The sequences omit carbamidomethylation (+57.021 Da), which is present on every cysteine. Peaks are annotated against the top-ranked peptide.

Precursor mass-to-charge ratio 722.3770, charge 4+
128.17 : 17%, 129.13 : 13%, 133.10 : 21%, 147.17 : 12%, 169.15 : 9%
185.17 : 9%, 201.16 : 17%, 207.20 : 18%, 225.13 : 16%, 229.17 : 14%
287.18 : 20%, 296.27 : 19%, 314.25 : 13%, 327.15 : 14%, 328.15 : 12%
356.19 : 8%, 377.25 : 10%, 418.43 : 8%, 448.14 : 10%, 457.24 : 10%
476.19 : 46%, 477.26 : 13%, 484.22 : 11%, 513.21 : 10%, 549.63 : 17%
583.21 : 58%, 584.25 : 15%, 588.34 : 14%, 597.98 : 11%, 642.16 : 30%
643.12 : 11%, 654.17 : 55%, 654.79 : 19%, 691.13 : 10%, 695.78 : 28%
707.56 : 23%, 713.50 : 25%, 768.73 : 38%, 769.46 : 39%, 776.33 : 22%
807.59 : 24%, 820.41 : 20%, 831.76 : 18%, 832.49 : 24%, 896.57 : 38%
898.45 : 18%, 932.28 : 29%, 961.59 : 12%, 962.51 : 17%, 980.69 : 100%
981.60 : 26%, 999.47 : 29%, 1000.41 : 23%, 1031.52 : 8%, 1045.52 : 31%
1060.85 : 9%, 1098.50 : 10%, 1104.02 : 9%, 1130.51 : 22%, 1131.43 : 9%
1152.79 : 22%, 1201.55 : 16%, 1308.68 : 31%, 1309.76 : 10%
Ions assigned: 147.17 is y1, 418.43 is y4, 832.49 is y8, 961.59 is y9, 1098.50 is y10, 1308.68 is y12, 896.57 is y16++, 932.28 is y17++, 980.69 is y18++, 654.17 is y18+++, 1060.85 is y19++, 707.56 is y19+++, 1104.02 is y20++, 1152.79 is y21++, 768.73 is y21+++, 314.25 is b2, 207.20 is b3++, 484.22 is b4, 583.21 is b5, 584.25 is b5 13C, 1309.76 is y12 13C
What it could be:
#1 H(ox)CVAVPSCPAELLKPIHEITAEAISK: probable
Mods: oxidation on H1; Monoisotopic mass: 2885.4779 Da; Precursor error: +0.3 ppm; Bonds covered: 15 of 25; Protein: Vitellogenin 7 precursor (vtg7, A3KMS4); Residues: 446-471; Precursor neutral mass: 2885.479 Da; Order not fixed by the main ion series: H1-C2, E11-K14, P15-I16, I19-E22, A23-S25

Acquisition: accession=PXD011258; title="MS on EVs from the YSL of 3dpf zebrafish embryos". The origin of the sample is Danio rerio. Sample conditions: material: extracellular vesicles. Cleaved with trypsin. Measured on LTQ Orbitrap (HCD). Fragment m/z values are accurate only to about 0.5.